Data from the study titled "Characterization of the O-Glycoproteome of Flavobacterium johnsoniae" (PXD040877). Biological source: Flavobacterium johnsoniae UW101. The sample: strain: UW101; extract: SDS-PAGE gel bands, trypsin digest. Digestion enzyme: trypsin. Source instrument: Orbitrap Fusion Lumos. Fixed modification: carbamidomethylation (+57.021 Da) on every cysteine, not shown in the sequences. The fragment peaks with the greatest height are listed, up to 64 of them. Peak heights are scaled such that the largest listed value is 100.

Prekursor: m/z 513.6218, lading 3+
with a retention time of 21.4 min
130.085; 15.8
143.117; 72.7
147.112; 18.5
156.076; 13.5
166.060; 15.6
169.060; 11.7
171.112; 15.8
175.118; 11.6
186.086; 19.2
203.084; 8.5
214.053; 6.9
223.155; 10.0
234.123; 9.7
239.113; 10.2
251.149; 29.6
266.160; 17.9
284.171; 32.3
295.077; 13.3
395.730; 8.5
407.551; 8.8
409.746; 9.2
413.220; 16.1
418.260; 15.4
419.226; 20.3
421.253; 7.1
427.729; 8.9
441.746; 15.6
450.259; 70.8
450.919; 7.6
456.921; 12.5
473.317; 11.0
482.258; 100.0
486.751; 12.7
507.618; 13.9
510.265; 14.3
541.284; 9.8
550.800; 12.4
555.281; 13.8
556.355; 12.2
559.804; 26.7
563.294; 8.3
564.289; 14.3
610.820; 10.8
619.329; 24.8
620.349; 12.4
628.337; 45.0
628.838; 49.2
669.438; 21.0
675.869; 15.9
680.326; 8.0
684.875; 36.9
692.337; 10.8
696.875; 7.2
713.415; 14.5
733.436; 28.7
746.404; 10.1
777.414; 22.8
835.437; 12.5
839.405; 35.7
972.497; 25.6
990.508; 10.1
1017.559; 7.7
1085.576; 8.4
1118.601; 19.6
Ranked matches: {"GIIHTTLRHPEHK": "confident, 99%"}
Mods: none
Molecular formula: C68H111N23O18
Calculated monoisotopic mass: 1537.8477 Da
Precursor mass error: -2.7 ppm
Explained intensity: 32%
Bond coverage: 7 of 12
Source protein: Phospholipid/glycerol acyltransferase (Fjoh_0833, A5FLQ1)
Position in protein: 445-457
Species: Flavobacterium johnsoniae
Identified fragments:
130.085; 15.8 "y1-NH3"
143.117; 72.7 "a2"
147.112; 18.5 "y1"
156.076; 13.5 "?"
166.060; 15.6 "?"
169.060; 11.7 "?"
171.112; 15.8 "b2"
175.118; 11.6 "?"
186.086; 19.2 "?"
203.084; 8.5 "?"
214.053; 6.9 "?"
223.155; 10.0 "?"
234.123; 9.7 "?"
239.113; 10.2 "?"
251.149; 29.6 "?"
266.160; 17.9 "y2-H2O"
284.171; 32.3 "y2"
295.077; 13.3 "?"
395.730; 8.5 "?"
407.551; 8.8 "?"
409.746; 9.2 "?"
413.220; 16.1 "?"
418.260; 15.4 "?"
419.226; 20.3 "y10+++"
421.253; 7.1 "b4"
427.729; 8.9 "?"
441.746; 15.6 "?"
450.259; 70.8 "?"
450.919; 7.6 "?"
456.921; 12.5 "y11+++"
473.317; 11.0 "?"
482.258; 100.0 "?"
486.751; 12.7 "?"
507.618; 13.9 "precursor-H2O+++"
510.265; 14.3 "y4"
541.284; 9.8 "?"
550.800; 12.4 "y9-H2O++"
555.281; 13.8 "?"
556.355; 12.2 "?"
559.804; 26.7 "y9++"
563.294; 8.3 "?"
564.289; 14.3 "?"
610.820; 10.8 "?"
619.329; 24.8 "y10-H2O++"
620.349; 12.4 "?"
628.337; 45.0 "?"
628.838; 49.2 "?"
669.438; 21.0 "?"
675.869; 15.9 "y11-H2O++"
680.326; 8.0 "?"
684.875; 36.9 "y11++"
692.337; 10.8 "?"
696.875; 7.2 "b12++"
713.415; 14.5 "?"
733.436; 28.7 "?"
746.404; 10.1 "?"
777.414; 22.8 "?"
835.437; 12.5 "?"
839.405; 35.7 "?"
972.497; 25.6 "?"
990.508; 10.1 "?"
1017.559; 7.7 "y8"
1085.576; 8.4 "?"
1118.601; 19.6 "y9"